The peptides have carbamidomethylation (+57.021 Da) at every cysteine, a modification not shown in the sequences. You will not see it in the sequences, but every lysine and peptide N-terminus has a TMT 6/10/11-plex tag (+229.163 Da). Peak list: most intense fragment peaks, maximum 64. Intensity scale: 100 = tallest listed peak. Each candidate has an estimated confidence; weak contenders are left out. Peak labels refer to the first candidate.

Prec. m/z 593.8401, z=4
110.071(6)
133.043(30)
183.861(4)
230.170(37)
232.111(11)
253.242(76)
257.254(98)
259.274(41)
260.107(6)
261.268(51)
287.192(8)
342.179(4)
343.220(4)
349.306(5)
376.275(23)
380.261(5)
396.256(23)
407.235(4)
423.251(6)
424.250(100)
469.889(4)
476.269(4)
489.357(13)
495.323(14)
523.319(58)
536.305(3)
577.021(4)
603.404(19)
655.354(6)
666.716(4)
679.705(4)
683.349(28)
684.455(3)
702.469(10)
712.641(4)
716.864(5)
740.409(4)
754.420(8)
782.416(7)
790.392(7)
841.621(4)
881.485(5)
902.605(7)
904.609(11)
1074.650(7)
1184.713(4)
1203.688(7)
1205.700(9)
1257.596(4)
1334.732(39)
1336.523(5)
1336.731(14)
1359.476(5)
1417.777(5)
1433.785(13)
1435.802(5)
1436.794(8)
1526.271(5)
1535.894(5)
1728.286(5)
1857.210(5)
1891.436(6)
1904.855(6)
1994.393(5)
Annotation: 376.275 (y1 +K); 489.357 (y2 +L); 603.404 (y3 +N); 702.469 (y4 +V); 287.192 (b1 +G); 424.250 (b2 +H); 523.319 (b3 +V); 683.349 (b4 +C); 342.179 (b4++); 782.416 (b5 +V); 881.485 (b6 +V); 396.256 (a2); 495.323 (a3); 655.354 (a4); 754.420 (a5); 110.071 (Imm-H); 133.043 (Imm-C(cam)); 230.170 (whole tag)
Best match: GHVCVVMEGDKVNLK, 99%
Formula: C95[13C]12H181N24[15N]3O28S2
Calculated monoisotopic mass: 2371.3324 Da
Explained intensity: 42%
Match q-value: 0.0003
Observed mass: 2371.331 Da
Order taken from the database: M7-K11

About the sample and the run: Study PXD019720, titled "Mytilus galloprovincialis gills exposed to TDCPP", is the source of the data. The sample derives from Mytilus galloprovincialis. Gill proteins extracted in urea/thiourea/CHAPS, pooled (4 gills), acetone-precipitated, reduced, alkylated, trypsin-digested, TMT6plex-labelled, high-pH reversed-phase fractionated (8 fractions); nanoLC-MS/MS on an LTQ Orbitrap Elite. The sample: run type: fraction series; material: gills; mixed conditions: control, solvent control (acetone) and TDCPP 10 µg/L at 7 and 28 days; extract: high pH reversed-phase peptide fraction; fraction: fraction 6. The protease here was trypsin. These spectra were measured on LTQ Orbitrap Elite.